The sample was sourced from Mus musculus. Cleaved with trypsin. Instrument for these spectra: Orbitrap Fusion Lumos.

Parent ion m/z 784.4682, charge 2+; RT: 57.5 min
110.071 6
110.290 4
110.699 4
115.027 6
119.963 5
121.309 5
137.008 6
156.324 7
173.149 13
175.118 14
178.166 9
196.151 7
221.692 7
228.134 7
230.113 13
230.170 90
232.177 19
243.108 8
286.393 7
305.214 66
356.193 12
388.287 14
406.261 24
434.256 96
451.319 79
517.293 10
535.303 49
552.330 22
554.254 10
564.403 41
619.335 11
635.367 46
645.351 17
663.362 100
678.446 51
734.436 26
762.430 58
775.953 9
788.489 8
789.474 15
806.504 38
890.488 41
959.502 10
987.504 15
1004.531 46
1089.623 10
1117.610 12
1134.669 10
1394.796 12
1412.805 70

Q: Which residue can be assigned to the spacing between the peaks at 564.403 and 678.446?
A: Measured gap 114.043 versus residue mass 114.043: a match to asparagine (N).

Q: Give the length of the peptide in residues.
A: It contains 8 residues.

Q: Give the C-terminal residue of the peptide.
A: It is lysine (K).

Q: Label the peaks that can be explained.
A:
y1: 451.319
y2: 564.403
y3: 678.446
y4: 806.504
y7: 1134.669
b1: 434.256
b2: 535.303
b3: 663.362
b4: 762.430
b5: 890.488
b6: 1004.531
b7: 1117.610
y4-H2O: 788.489
y4-NH3: 789.474
b2-H2O: 517.293
b3-H2O: 645.351
b6-NH3: 987.504
a1: 406.261
a3: 635.367
a4: 734.436
a7: 1089.623
prec-NH3++: 775.953
QV internal: 228.134
TQ internal: 230.113
QN internal: 243.108
QVQ internal: 356.193
tag ion: 305.214

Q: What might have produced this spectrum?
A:
1) (tmtpro)-ETQVQNLK(tmtpro): 99%